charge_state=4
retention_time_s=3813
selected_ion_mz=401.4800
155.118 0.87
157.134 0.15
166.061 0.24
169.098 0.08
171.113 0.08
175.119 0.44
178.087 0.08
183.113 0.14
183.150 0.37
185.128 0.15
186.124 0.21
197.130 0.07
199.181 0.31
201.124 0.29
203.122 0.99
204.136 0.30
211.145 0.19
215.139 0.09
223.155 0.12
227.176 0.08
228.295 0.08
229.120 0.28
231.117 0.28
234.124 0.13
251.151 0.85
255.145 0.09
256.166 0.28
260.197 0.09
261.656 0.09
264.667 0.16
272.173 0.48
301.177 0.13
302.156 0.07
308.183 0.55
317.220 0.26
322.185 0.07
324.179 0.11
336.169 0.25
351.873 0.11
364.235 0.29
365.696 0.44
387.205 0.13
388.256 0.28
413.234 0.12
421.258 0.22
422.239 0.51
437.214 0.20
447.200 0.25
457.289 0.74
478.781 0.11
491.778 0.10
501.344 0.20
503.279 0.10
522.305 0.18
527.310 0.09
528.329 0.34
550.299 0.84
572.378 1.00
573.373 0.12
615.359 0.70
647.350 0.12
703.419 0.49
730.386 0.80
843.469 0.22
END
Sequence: IHLGEPLLDSAGKPR
Est. probability: 99%
Could also be: none
Modifications: none; Calculated monoisotopic mass: 1601.8889 Da; Share of listed intensity explained: 58%; Residues the ladder does not order: I1-H2, G12-K13
Marked peaks: y1 (175.119); y2 (272.173); y4 (457.289); y5 (528.329); y5²⁺ (264.667); y6 (615.359); y6²⁺ (308.183); y7 (730.386); y7²⁺ (365.696); y8 (843.469); y8²⁺ (422.239); y9²⁺ (478.781); y10²⁺ (527.310); y10³⁺ (351.873); b2 (251.151); b3 (364.235); b4 (421.258); b5 (550.299); b6 (647.350); b6²⁺ (324.179); y2-NH3 (255.145); y8-H2O²⁺ (413.234); a2 (223.155); a5 (522.305); internal LG (171.113); internal PL-CO (183.150); internal GK (186.124); internal LL-CO (199.181); internal LD-CO (201.124); internal PL (211.145); internal LL (227.176); internal LD (229.120); internal HLGE (437.214)
Apparently also in the isolation window: VMAIALGK, 2+, precursor 401.75. Ions: y2 (204.136); b2 (231.117); b3 (302.156); y3 (317.220); y4 (388.256); y5 (501.344); y6 (572.378); y7 (703.419)

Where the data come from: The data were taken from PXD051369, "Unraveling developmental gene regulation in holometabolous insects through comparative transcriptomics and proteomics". Species sampled: Bombyx mori. Experimental condition: material: whole animal; time: pupa, day 3 post-pupation; stage: pupa. Protease for the digest: trypsin. MS instrument: Orbitrap Exploris 480 | fragmentation: HCD.